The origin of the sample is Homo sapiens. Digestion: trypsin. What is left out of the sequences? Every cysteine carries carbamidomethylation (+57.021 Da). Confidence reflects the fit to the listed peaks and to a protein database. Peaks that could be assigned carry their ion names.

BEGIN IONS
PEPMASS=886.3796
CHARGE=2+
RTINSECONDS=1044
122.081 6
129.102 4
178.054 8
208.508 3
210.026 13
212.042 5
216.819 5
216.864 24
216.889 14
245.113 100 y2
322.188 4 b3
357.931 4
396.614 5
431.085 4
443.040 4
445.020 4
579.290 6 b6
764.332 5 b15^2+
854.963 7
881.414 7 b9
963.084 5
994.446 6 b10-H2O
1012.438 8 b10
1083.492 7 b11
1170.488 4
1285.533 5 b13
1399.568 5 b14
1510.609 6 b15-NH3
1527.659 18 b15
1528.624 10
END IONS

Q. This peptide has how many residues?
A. 17 residues.

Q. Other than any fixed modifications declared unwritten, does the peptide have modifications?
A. None to report.

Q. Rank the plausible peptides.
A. ALHGEATNSMASDNQPE, probability 0.99

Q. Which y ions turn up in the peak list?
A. y2.